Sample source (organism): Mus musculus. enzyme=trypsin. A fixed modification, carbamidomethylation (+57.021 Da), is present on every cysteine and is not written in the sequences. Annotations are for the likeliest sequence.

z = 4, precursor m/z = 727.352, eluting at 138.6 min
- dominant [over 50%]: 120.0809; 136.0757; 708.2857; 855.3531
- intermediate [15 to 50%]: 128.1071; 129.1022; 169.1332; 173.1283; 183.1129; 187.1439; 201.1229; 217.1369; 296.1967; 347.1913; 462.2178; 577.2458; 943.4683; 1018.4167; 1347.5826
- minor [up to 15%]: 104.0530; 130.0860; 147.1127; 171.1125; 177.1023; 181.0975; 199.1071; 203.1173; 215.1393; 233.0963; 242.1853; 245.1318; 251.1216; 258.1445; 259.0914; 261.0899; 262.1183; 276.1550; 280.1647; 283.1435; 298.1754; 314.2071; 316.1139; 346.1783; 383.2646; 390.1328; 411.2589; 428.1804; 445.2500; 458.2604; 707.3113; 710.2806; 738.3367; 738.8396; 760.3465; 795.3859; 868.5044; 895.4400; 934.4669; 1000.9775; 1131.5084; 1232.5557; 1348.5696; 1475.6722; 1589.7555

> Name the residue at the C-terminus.
Lysine, i.e. K.

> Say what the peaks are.
y1	147.1127
y2	276.1550
y3	347.1913
y4	462.2178
y5	577.2458
y6	708.2857
y7	855.3531
y7²⁺	428.1804
y8	1018.4167
y9	1131.5084
y10	1232.5557
y11	1347.5826
y12	1475.6722
y12²⁺	738.3367
y16²⁺	943.4683
b2	201.1229
b3	314.2071
b4	445.2500
b7	760.3465
y1-H2O	129.1022
y1-NH3	130.0860
y2-H2O	258.1445
y16-H2O²⁺	934.4669
b2-H2O	183.1129
b3-H2O	296.1967
a2	173.1283
internal-PT-CO	171.1125
internal-PT-H2O	181.0975
internal-TL-CO	187.1439
internal-PT	199.1071
internal-TL	215.1393
internal-LM-CO	217.1369
internal-ME-CO	233.0963
internal-IK	242.1853
internal-LM	245.1318
internal-EE	259.0914
internal-ME	261.0899
internal-FN	262.1183
internal-PTV-H2O	280.1647
internal-PTV	298.1754
internal-EEG	316.1139
internal-TLM	346.1783
internal-MEE	390.1328
internal-PTVI	411.2589
internal-IKDT	458.2604
immonium M	104.0530
immonium F	120.0809
immonium Y	136.0757
y12²⁺ 13C	738.8396

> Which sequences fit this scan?
VTLMEEGFNPTVIKDTLYFMDDAEK, probability 99%

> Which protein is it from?
Long-chain fatty acid transport protein 2 (Slc27a2, O35488), residues 576 to 600.

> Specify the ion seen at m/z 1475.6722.
The signal at m/z 1475.6722 corresponds to y12, namely the last 12 residues (KDTLYFMDDAEK), charge 1+.